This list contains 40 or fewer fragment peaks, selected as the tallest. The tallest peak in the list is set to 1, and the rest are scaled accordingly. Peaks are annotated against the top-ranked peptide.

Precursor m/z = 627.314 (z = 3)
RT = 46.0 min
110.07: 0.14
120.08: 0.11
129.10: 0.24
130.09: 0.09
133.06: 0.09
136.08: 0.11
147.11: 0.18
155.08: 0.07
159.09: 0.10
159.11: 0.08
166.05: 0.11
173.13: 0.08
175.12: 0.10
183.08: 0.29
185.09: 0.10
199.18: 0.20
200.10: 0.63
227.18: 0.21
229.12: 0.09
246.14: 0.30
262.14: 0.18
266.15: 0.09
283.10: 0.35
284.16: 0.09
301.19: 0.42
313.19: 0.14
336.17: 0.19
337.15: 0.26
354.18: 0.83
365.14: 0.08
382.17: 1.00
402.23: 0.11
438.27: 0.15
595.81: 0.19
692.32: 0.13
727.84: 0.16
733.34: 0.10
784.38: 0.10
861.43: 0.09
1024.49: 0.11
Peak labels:
- y_1, 147.11
- y_2, 262.14
- y_6, 733.34
- y_7, 861.43
- y_8, 1024.49
- y_11 2+, 692.32
- y_12 2+, 727.84
- y_13 2+, 784.38
- b_2, 200.10
- b_3, 313.19
- y_1-H2O, 129.10
- y_1-NH3, 130.09
- b_2-NH3, 183.08
- Y immonium, 136.08
Likeliest peptide: AQLLATEEYKDQVEDK 0.99
Chemical formula: C81H130N20O31
Monoisotopic mass: 1878.9211 Da
Backbone bonds with an ion: 9 of 15
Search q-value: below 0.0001
Stretches of unproven order: A1-Q2, T6-E8, D11-E14

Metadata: Organism(s): Drosophila melanogaster. Digested with trypsin. These are HCD spectra acquired on Q Exactive.